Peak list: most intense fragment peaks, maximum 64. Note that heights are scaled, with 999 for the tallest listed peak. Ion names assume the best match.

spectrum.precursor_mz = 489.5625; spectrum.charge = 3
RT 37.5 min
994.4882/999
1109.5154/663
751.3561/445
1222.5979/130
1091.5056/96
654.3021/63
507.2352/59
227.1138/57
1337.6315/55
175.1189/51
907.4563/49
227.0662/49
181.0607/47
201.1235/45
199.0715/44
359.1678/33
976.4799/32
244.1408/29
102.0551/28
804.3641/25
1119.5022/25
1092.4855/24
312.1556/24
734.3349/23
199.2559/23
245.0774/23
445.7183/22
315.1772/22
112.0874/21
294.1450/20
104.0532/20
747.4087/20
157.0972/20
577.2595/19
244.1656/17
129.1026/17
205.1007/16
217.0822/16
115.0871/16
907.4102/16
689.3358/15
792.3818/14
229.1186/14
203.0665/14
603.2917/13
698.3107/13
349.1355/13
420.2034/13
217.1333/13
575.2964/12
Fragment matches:
y8	994.4882
y9	1109.5154
y6	751.3561
y10	1222.5979
y9-H2O	1091.5056
y5	654.3021
y4	507.2352
y11	1337.6315
y1	175.1189
y7	907.4563
b2-H2O	227.0662
internal DI-CO	201.1235
internal DSR	359.1678
y8-H2O	976.4799
internal SR	244.1408
a1	102.0551
y9-NH3	1092.4855
y6-NH3	734.3349
b2	245.0774
y7-NH3²⁺	445.7183
imm(R-NH3)	112.0874
imm(M)	104.0532
a2	217.0822
internal DI	229.1186
internal DS	203.0665
y10-NH3²⁺	603.2917
b6-H2O	698.3107
y3	420.2034
ID: EDIDSRPFSNMR
Probability correct: 0.99
Chemical formula: C60H95N19O22S
Monoisotopic mass: 1465.6620 Da
Precursor mass error: +2.5 ppm
Intensity explained: 86%
Bond coverage: 10 of 11
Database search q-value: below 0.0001
From protein: SufB/sufD domain protein (TPHV1_210043, A0A0B7GXW3)
Residues the ladder does not order: N10-M11

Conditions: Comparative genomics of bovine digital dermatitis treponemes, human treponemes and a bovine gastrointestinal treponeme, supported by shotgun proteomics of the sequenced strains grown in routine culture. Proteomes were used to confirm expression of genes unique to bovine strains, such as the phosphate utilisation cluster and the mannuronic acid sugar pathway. Conditions of this sample: organism: Treponema phagedenis; material: cell pellet. Protease used: trypsin. MS used: Q Exactive.